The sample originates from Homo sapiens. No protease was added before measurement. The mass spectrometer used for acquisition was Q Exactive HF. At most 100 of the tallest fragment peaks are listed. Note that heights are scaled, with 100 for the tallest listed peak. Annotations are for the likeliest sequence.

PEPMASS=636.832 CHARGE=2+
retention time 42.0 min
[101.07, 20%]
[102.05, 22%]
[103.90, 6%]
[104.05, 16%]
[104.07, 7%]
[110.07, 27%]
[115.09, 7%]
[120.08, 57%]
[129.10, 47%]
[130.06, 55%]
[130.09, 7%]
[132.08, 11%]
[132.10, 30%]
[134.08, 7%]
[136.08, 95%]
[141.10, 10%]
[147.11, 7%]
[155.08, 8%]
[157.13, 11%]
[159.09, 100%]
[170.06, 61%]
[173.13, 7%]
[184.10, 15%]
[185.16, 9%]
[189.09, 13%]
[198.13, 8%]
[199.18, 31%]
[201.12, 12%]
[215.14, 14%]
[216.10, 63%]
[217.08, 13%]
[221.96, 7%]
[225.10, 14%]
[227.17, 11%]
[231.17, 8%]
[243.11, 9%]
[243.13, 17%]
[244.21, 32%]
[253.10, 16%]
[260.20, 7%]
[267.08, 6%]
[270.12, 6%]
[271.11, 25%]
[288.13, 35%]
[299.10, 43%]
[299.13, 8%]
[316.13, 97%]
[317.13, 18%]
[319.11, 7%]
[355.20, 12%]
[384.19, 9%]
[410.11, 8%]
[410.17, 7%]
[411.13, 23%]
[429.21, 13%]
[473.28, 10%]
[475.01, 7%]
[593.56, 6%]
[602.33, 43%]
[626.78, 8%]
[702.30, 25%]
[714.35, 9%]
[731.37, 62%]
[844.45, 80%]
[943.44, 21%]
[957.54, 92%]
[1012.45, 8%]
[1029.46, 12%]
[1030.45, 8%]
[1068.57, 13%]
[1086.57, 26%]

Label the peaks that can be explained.
132.10,y1+ +L
473.28,y4+ +RNA
602.33,y5+ +E
731.37,y6+ +E
844.45,y7+ +I
957.54,y8+ +I
1086.57,y9+ +E
316.13,b2+ +WE
429.21,b3+ +I
1068.57,y9-H2O+
288.13,a2+
102.05,E immonium
159.09,W immonium

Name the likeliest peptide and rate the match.
WEIIEERNAL
Reliability: near certain, 99%

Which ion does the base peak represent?
m/z 159.09 = W immonium; the immonium ion of tryptophan.